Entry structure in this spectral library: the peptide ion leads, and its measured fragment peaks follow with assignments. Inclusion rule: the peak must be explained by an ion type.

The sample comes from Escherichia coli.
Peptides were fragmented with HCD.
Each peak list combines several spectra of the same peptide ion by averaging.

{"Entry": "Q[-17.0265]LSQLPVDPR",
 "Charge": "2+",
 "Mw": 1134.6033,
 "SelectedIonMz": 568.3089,
 "mz": [84.045,86.097,101.072,175.121,197.129,225.124,272.173,284.161,422.202,440.214,469.248,553.302,583.322,696.401],
 "ab": [17,92,14,10,12,8,100,4,11,12,4,4,36,5],
 "ann": ["a1","Imm-L/I","Imm-Q","y1","a2","b2","y2","a3","b4-18","b4","y4-17","b5","y5","y6"]}
Posterior probability: 99%

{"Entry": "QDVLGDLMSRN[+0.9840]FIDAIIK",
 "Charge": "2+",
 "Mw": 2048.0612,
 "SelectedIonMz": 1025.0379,
 "mz": [147.113,216.098,244.092,260.196,343.161,344.158,373.280,444.322,559.344,611.271,628.294,689.327,711.392,794.375,803.376,819.499,829.895,838.899,886.434,903.501,934.512,1016.034,1016.526,1115.556,1230.575,1588.732,1593.822,1605.752,1659.781,1676.781,1706.909,1772.848,1789.876],
 "ab": [36,11,24,57,34,10,12,27,9,7,8,7,11,9,14,24,14,24,9,27,8,27,100,10,28,11,13,22,10,13,11,11,20],
 "ann": ["y1","a2","b2","y2","b3","b3 isotope","y3","y4","y5","b6-17","b6","b12^2+","y12^2+","b14-18^2+","b14^2+","y7","b15-18^2+","b15^2+","b16-18^2+","y16^2+","y8","precursor-18^2+","precursor-17^2+","b10","b11","b14-17","y14","b14","b15-17","b15","y15","b16-17","b16"]}
Posterior probability: 99%

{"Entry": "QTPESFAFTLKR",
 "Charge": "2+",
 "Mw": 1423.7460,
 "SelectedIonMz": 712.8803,
 "mz": [101.072,120.082,171.114,175.120,199.109,202.120,212.104,213.089,227.104,230.115,296.126,314.137,485.284,517.349,589.322,598.331,648.853,664.419,703.880,704.377,735.458,882.527,969.558,1098.604,1178.628,1195.655],
 "ab": [7,13,6,36,18,26,38,12,28,30,7,13,11,12,8,87,7,20,34,45,30,19,40,17,8,100],
 "ann": ["a1","Imm-F","internal-TP-28","y1","internal-TP","a2","b2-18","b2-17","internal-PE","b2","internal-PES-18","internal-PES","y8^2+","y4","y10-18^2+","y10^2+","y11^2+","y5","precursor-18^2+","precursor-17^2+","y6","y7","y8","y9","y10-17","y10"]}
Posterior probability: 99%